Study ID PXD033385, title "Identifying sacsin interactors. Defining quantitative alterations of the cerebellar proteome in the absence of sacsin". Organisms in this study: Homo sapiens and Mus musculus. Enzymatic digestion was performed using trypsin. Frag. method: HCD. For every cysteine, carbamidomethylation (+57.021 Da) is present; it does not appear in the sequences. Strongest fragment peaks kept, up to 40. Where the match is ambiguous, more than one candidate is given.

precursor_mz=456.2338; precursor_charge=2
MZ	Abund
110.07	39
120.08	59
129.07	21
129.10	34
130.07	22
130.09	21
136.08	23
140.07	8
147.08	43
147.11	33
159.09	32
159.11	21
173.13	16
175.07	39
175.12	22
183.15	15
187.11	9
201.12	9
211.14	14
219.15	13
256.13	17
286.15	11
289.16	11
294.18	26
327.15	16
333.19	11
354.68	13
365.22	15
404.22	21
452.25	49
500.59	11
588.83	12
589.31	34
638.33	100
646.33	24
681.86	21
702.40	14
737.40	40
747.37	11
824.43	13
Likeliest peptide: SSVWSAFK
Reliability: firm
Alternatives: none
Modified residues: none
Elemental formula: C43H62N10O12
Theoretical neutral mass: 910.4549 Da
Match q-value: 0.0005
Precursor neutral mass: 910.453 Da
Order not fixed by the main ion series: none
Explained peaks:
120.08  F immonium
129.10  y_1-H2O
130.09  y_1-NH3
147.08  a_2
147.11  y_1
159.09  W immonium
159.11  SV-CO internal
175.07  b_2
187.11  SV internal
256.13  b_3-H2O
286.15  VW internal
294.18  y_2
365.22  y_3
452.25  y_4
638.33  y_5
737.40  y_6
824.43  y_7